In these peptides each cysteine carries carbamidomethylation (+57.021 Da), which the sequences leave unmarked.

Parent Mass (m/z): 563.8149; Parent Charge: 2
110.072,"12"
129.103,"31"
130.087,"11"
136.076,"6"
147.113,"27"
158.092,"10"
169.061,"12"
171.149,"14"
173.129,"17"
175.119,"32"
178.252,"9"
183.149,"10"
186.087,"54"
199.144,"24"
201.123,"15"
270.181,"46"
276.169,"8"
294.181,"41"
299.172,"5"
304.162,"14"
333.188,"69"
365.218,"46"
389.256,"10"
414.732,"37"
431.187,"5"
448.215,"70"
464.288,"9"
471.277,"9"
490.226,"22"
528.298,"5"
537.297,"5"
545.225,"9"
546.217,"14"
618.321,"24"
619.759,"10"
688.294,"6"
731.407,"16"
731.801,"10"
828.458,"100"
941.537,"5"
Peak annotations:
175.119: y1+
304.162: y2+
490.226: y4+
618.321: y5+
731.407: y6+
828.458: y7+
414.732: y7++
941.537: y8+
471.277: y8++
528.298: y9++
186.087: b2+
299.172: b3+
169.061: b2-NH3+
158.092: a2+
First choice: ANLPLKGEER
How sure: 0.99
Elemental formula: C48H83N15O16; Error: +0.9 ppm; Backbone bonds with an ion: 8 of 9; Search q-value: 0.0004

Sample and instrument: The biological material was derived from Moorella thermoacetica ATCC 39073. The sample: strain: ATCC 39073. Protein digestion was performed with trypsin. Spectra from Orbitrap Fusion Lumos, fragmentation method HCD.